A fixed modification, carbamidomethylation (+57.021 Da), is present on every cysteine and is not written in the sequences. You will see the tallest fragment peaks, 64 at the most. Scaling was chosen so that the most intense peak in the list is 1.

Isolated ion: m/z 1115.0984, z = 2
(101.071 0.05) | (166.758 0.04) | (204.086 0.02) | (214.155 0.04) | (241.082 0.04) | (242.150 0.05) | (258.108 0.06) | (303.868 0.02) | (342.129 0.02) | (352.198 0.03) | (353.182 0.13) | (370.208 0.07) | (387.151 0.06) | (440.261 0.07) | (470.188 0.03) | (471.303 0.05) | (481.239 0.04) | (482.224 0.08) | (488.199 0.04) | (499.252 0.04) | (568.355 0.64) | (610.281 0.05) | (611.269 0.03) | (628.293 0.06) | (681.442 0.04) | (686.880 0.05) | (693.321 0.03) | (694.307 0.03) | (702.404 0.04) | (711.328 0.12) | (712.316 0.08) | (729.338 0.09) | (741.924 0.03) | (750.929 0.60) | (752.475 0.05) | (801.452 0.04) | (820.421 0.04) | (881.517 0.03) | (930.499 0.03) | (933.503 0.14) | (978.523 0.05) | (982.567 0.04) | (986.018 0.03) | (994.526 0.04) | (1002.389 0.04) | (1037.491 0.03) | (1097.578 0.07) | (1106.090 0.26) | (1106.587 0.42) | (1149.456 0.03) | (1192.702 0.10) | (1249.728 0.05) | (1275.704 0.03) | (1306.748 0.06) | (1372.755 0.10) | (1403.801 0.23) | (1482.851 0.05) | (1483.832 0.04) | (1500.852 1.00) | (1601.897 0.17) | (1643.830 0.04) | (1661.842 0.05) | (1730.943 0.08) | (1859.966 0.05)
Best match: QLQEETPPGGPLTEALPPARK
Confidence: secure, 99%
Runners-up: n/a
Calculated monoisotopic mass: 2228.1801 Da; Error: +1.0 ppm; Cleavages seen: 15 of 20; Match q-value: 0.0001; Residues whose order the peaks leave open: Q1-L2, P11-L12, P18-K21
Annotated peaks:
(101.071 0.05) <a1> | (166.758 0.04) <?> | (204.086 0.02) <?> | (214.155 0.04) <a2> | (241.082 0.04) <?> | (242.150 0.05) <b2> | (258.108 0.06) <internal-QE> | (303.868 0.02) <?> | (342.129 0.02) <?> | (352.198 0.03) <b3-H2O> | (353.182 0.13) <b3-NH3> | (370.208 0.07) <b3> | (387.151 0.06) <internal-QEE> | (440.261 0.07) <?> | (470.188 0.03) <?> | (471.303 0.05) <y4> | (481.239 0.04) <b4-H2O> | (482.224 0.08) <b4-NH3> | (488.199 0.04) <internal-QEET> | (499.252 0.04) <b4> | (568.355 0.64) <y5> | (610.281 0.05) <b5-H2O> | (611.269 0.03) <b5-NH3> | (628.293 0.06) <b5> | (681.442 0.04) <y6> | (686.880 0.05) <?> | (693.321 0.03) <?> | (694.307 0.03) <?> | (702.404 0.04) <y14(2+)> | (711.328 0.12) <b6-H2O> | (712.316 0.08) <b6-NH3> | (729.338 0.09) <b6> | (741.924 0.03) <y15-H2O(2+)> | (750.929 0.60) <y15(2+)> | (752.475 0.05) <y7> | (801.452 0.04) <y16(2+)> | (820.421 0.04) <?> | (881.517 0.03) <y8> | (930.499 0.03) <y18(2+)> | (933.503 0.14) <?> | (978.523 0.05) <?> | (982.567 0.04) <y9> | (986.018 0.03) <y19-NH3(2+)> | (994.526 0.04) <y19(2+)> | (1002.389 0.04) <?> | (1037.491 0.03) <b10> | (1097.578 0.07) <?> | (1106.090 0.26) <precursor-H2O(2+)> | (1106.587 0.42) <precursor-NH3(2+)> | (1149.456 0.03) <?> | (1192.702 0.10) <y11> | (1249.728 0.05) <y12> | (1275.704 0.03) <?> | (1306.748 0.06) <y13> | (1372.755 0.10) <?> | (1403.801 0.23) <y14> | (1482.851 0.05) <y15-H2O> | (1483.832 0.04) <y15-NH3> | (1500.852 1.00) <y15> | (1601.897 0.17) <y16> | (1643.830 0.04) <b16-H2O> | (1661.842 0.05) <b16> | (1730.943 0.08) <y17> | (1859.966 0.05) <?>

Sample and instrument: Derived from Homo sapiens. The sample: material: right atrium biopsy; clinical group: mitral valve regurgitation; fraction: 7. Digestion was done with trypsin. How were the spectra acquired? On Q Exactive, using HCD.